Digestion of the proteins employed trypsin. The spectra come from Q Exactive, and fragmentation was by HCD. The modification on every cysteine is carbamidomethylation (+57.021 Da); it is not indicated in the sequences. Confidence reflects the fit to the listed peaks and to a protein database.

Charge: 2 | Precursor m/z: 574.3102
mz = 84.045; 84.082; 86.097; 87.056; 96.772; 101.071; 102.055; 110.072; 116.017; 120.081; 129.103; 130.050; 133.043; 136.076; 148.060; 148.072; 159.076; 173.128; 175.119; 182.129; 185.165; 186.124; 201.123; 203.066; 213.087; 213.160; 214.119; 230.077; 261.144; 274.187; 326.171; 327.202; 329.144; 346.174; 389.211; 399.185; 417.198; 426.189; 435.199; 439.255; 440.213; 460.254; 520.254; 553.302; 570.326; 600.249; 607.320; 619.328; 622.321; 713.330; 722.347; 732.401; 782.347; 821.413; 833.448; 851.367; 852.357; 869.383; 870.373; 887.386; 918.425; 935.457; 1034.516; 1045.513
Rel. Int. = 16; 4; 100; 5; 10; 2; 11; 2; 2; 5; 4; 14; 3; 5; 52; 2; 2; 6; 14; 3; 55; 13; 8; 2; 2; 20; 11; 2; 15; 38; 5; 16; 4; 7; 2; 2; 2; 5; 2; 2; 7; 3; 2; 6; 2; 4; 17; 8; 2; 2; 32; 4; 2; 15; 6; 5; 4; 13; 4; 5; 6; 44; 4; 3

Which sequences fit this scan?
1. LVNVDFADVR (confident, 99%)

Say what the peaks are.
86.097: imm L/I | 87.056: imm N | 120.081: imm F | 175.119: y1 | 185.165: a2 | 186.124: internal VN-28 | 213.160: b2 | 214.119: internal VN | 274.187: y2 | 327.202: b3 | 329.144: internal NVD | 389.211: y3 | 460.254: y4 | 607.320: y5 | 722.347: y6 | 821.413: y7 | 918.425: y8-17 | 935.457: y8